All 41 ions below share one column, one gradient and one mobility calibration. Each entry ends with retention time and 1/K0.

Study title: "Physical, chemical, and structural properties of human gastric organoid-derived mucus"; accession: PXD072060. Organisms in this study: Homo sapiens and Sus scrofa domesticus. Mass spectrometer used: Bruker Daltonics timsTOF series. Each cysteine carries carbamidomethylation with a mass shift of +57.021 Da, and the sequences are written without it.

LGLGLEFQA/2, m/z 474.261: 47.6 min, 1/K0 0.798
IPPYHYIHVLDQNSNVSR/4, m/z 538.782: 37.1 min, 1/K0 0.808
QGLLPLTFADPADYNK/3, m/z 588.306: 55.2 min, 1/K0 0.856
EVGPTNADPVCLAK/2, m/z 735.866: 28.5 min, 1/K0 0.934
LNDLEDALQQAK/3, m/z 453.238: 34.5 min, 1/K0 0.754
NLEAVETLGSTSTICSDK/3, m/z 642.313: 36.6 min, 1/K0 0.909
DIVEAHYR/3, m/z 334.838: 15.5 min, 1/K0 0.684
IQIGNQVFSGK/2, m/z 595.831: 30.8 min, 1/K0 0.915
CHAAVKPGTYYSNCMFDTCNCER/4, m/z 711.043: 31.7 min, 1/K0 0.817
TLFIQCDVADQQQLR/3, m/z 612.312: 39.2 min, 1/K0 0.832
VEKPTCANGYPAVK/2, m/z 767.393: 18.2 min, 1/K0 0.971
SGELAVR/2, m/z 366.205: 9.4 min, 1/K0 0.688
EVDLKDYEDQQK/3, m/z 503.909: 21.7 min, 1/K0 0.794
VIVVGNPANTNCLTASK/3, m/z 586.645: 31.6 min, 1/K0 0.818
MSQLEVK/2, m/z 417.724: 14.4 min, 1/K0 0.756
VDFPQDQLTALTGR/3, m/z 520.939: 45.2 min, 1/K0 0.778
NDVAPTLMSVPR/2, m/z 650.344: 34.1 min, 1/K0 0.893
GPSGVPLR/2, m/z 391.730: 14.2 min, 1/K0 0.728
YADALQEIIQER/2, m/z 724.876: 45.1 min, 1/K0 0.948
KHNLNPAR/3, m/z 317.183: 3.1 min, 1/K0 0.675
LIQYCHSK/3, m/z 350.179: 10.1 min, 1/K0 0.660
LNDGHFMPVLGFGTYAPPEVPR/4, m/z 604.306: 59.6 min, 1/K0 0.860
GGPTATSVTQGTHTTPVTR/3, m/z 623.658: 20.3 min, 1/K0 0.852
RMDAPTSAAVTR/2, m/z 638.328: 15.7 min, 1/K0 0.899
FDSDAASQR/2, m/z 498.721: 7.5 min, 1/K0 0.794
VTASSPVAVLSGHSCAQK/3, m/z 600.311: 28.3 min, 1/K0 0.873
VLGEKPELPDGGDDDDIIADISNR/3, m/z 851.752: 48.8 min, 1/K0 0.912
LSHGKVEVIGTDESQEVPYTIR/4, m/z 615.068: 36.7 min, 1/K0 0.800
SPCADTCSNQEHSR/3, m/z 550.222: 3.9 min, 1/K0 0.791
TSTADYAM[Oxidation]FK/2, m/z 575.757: 20.3 min, 1/K0 0.830
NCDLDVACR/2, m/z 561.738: 16.2 min, 1/K0 0.841
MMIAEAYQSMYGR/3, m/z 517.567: 40.5 min, 1/K0 0.821
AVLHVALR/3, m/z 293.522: 23.7 min, 1/K0 0.674
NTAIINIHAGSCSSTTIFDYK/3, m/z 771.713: 46.5 min, 1/K0 0.860
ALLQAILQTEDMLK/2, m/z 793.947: 68.1 min, 1/K0 1.028
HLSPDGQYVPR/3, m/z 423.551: 19.6 min, 1/K0 0.725
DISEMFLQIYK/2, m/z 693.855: 57.1 min, 1/K0 0.916
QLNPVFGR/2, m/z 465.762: 24.6 min, 1/K0 0.772
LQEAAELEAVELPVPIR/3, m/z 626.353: 55.6 min, 1/K0 0.874
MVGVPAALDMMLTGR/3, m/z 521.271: 66.0 min, 1/K0 0.840
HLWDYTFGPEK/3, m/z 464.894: 39.2 min, 1/K0 0.762